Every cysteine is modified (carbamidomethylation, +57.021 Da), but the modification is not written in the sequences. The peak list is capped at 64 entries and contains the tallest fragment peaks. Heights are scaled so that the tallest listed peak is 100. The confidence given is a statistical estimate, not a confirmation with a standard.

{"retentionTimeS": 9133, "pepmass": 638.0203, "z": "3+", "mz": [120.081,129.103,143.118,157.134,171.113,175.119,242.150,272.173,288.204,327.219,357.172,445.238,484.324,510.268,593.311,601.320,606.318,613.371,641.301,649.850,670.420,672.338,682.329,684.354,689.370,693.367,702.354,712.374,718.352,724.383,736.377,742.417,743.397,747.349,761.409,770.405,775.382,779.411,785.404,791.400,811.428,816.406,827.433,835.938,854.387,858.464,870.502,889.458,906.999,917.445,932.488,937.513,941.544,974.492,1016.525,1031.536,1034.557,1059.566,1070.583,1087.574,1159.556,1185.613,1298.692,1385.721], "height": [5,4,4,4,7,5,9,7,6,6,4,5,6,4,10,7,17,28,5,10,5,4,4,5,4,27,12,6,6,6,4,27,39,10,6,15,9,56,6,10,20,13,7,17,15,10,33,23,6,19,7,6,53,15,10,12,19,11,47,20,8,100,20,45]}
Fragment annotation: a2 (143.118), b2 (171.113), y1 (175.119), b3 (242.150), y2 (272.173), y4 (484.324), y10^2 (593.311), y5 (613.371), y11^2 (649.850), y12-H2O^2 (684.354), y12^2 (693.367), y6 (742.417), y14-H2O^2 (770.405), y14^2 (779.411), y15-NH3^2 (827.433), y7 (870.502), y17^2 (906.999), y8 (941.544), y9 (1070.583), y10 (1185.613), y11 (1298.692), y12 (1385.721)
Sequence: VAALATSLDEAKEEIVPR
Confidence: 0.99
Modified residues: none; Elemental formula: C83H142N22O29; Precursor mass error: +4.1 ppm; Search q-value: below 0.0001; Protein: ATPase, AFG1 family domain-containing protein (BN1205_037160, B6KSV5); Precursor neutral mass: 1911.039 Da; Residues the ladder does not order: A5-T6, I15-V16

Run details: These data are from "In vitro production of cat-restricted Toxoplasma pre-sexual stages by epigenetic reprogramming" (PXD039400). Organisms in this study: Homo sapiens and Toxoplasma gondii RH. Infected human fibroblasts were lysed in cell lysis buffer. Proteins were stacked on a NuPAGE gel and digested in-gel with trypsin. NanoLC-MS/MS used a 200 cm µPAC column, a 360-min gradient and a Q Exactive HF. Protease used: trypsin. Instrument = Q Exactive HF.